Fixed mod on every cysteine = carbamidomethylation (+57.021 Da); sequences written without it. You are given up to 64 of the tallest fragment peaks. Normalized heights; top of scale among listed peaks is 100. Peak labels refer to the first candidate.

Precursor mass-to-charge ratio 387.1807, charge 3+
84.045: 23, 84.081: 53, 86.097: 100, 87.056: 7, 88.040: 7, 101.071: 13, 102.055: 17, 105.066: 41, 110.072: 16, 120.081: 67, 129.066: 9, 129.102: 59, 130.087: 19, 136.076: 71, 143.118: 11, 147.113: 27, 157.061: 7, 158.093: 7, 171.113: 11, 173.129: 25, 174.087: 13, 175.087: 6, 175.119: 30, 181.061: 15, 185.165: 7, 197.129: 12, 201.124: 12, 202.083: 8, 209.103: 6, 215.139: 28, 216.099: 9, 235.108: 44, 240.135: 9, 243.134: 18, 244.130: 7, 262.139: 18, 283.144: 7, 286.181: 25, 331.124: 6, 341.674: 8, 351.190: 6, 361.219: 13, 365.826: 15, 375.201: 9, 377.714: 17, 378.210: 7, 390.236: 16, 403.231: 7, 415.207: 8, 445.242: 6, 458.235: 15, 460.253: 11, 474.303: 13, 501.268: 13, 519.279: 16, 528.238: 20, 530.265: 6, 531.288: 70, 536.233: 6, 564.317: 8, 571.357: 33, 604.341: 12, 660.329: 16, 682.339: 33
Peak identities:
- y1 +K, 147.113
- y2 +D, 262.139
- y3 +K, 390.236
- y4 +E, 519.279
- y5 +Y, 682.339
- y5^2+, 341.674
- y6^2+ +F, 415.207
- b2 +SQ, 216.099
- b3 +D, 331.124
- y1-H2O, 129.102
- y1-NH3, 130.087
- y2-H2O, 244.130
- y4-H2O, 501.268
- y8-NH3^2+, 528.238
- internal YEKD, 536.233
- immonium E-H2O, 84.045
- immonium K-NH3, 84.081
- immonium D, 88.040
- immonium Q, 101.071
- immonium E, 102.055
- immonium F, 120.081
- immonium Y, 136.076
Proposed peptide: SQDFYEKDK
ID confidence: 0.99
Close rivals: none close
Modified residues: none; Formula: C51H74N12O19; Monoisotopic mass: 1158.5193 Da; Explained intensity: 41%; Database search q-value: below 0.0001; Protein match: NADH dehydrogenase [ubiquinone] 1 alpha subcomplex assembly factor 2 (Ndufaf2, Q59J78); Position in protein: 102-110; Species: Mus musculus; Precursor neutral mass: 1158.520 Da; Order taken from the database: S1-Q2

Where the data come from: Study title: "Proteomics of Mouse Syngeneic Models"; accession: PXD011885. Source species: Mus musculus. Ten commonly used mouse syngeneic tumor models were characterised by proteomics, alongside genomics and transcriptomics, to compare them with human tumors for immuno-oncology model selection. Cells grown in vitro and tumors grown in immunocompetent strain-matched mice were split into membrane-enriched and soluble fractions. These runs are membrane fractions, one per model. Recorded for this sample: strain: LLCsr; tumor type: lung cancer; extract: membrane-enriched fraction. Digestion enzyme: trypsin. Tandem mass spectra were obtained on Q Exactive by means of HCD fragmentation.